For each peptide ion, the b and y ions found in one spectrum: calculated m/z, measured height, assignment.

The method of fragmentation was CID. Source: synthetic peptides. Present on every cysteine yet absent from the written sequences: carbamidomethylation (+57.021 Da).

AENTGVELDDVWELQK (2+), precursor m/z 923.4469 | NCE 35
275.171	1 y2
315.130	1 b3
388.255	10 y3
416.178	4 b4
473.199	3 b5
516.753	2 y8++
517.298	21 y4
572.267	10 b6
573.295	3 y9++
687.351	3 y11++
701.310	8 b7
703.377	40 y5
715.862	1 y12++
766.386	7 y13++
802.446	11 y6
814.394	20 b8
823.407	19 y14++
887.928	7 y15++
917.473	1 y7
1032.500	53 y8
1044.448	6 b10
1143.516	14 b11
1145.584	43 y9
1274.626	100 y10
1329.596	11 b12
1373.695	13 y11
1430.716	21 y12
1458.638	8 b13
1531.764	8 y13
1571.722	6 b14
1699.781	8 b15

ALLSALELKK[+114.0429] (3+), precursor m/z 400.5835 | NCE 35
185.128	14 b2
261.156	1 y1
298.213	4 b3
372.734	3 y5++
385.245	3 b4
389.251	1 y2
451.769	16 y7++
502.335	2 y3
508.311	100 y8++
564.853	1 y9++
631.377	3 y4

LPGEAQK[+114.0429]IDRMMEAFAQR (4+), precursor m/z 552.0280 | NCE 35
175.119	2 y1
187.611	2 y3++
211.144	4 b2
261.145	12 y4++
296.664	7 y5++
303.178	15 y2
361.185	1 y6++
374.215	50 y3
397.208	6 b4
408.223	2 b10+++
419.725	7 b7++
426.705	5 y7++
451.903	6 b11+++
456.557	2 y11+++
468.245	4 b5
476.267	4 b8++
492.225	3 y8++
495.583	31 b12+++
521.283	50 y4
533.780	33 b9++
537.269	12 y12+++
538.597	37 b13+++
562.276	12 b14+++
570.276	8 y9++
579.956	3 y13+++
592.320	25 y5
596.304	10 b6
603.635	7 y14+++
611.831	13 b10++
627.790	45 y10++
634.978	9 b16+++
646.649	3 y15+++
665.656	54 y16+++
677.351	15 b11++
684.332	23 y11++
698.007	44 y17+++
721.363	18 y6
742.871	100 b12++
805.401	10 y12++
807.392	21 b13++
838.442	2 b7
842.911	25 b14++
852.403	3 y7
869.430	1 y13++
916.445	4 b15++
983.444	1 y8

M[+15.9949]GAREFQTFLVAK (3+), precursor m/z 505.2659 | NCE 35
215.655	7 y4++
218.150	7 y2
276.101	3 b3
317.218	10 y3
339.713	3 y6++
354.660	10 b6++
403.742	7 y7++
418.690	33 b7++
430.302	30 y4
432.202	10 b4
469.213	100 b8++
477.276	20 y8++
541.798	7 y9++
542.748	17 b9++
561.245	17 b5
577.371	33 y5
599.290	20 b10++
619.848	30 y10++
648.824	10 b11++
655.367	27 y11++
678.419	60 y6
683.878	30 y12++
684.342	60 b12++
708.313	17 b6
806.477	13 y7
836.372	7 b7

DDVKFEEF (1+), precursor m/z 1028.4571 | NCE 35
330.130	3 b3
458.225	7 b4
571.240	4 y4
605.293	29 b5
699.335	26 y5
734.336	41 b6
798.403	100 y6
863.378	62 b7
913.430	14 y7

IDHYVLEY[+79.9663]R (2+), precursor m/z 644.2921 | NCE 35
314.658	2 b5++
330.641	3 y4++
366.177	17 b3
418.149	32 y2
529.241	21 b4
530.237	100 y7++
547.191	14 y3
557.236	4 b8++
587.750	21 y8++
628.309	34 b5
660.275	47 y4
741.393	10 b6
759.344	54 y5
870.436	16 b7
922.407	52 y6
1059.466	3 y7
1113.465	4 b8

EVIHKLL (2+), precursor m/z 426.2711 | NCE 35
132.102	15 y1
229.118	42 b2
245.186	20 y2
255.674	20 y4++
304.182	2 b5++
312.216	65 y5++
342.202	6 b3
360.724	48 b6++
361.750	67 y6++
373.281	58 y3
479.261	12 b4
510.340	89 y4
607.356	20 b5
623.424	100 y5
720.440	33 b6
722.492	2 y6